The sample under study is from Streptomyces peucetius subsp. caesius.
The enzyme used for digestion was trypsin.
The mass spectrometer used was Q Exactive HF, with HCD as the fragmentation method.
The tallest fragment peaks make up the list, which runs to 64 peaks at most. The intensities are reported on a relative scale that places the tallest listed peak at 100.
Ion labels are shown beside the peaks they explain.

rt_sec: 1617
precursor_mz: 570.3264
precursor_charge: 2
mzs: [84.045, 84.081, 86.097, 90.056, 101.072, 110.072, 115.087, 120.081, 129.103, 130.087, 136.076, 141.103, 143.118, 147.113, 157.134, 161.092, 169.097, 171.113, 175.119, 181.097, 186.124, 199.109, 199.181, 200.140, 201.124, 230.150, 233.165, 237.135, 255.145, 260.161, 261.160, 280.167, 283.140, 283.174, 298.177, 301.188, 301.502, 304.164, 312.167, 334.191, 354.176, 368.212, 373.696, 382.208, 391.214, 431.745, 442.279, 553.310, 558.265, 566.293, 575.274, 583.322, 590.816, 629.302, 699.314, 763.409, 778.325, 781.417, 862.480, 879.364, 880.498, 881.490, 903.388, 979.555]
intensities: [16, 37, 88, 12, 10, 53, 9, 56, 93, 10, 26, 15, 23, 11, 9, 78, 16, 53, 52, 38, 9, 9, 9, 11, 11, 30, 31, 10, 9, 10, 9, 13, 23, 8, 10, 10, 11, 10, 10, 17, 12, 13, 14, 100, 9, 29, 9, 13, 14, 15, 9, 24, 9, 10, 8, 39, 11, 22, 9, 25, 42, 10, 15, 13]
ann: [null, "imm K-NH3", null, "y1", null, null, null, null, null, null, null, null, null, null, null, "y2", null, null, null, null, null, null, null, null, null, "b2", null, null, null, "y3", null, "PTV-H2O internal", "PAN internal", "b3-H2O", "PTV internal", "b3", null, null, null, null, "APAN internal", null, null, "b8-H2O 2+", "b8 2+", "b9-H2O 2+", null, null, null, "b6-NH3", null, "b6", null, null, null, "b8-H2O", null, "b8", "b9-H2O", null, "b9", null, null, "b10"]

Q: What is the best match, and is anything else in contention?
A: TKAPANPTVVAA (0.99)

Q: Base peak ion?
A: m/z 382.208 is due to b8-H2O 2+, that is, the first 8 residues (TKAPANPT), charge 2+ after loss of water.

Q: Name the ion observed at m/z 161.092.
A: For m/z 161.092, the assignment is y2: the last 2 residues (AA), charge 1+.

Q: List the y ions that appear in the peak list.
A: y1, y2 and y3.

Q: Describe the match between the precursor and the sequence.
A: Taking 570.3246 as the calculated m/z, the error equals +3.2 ppm.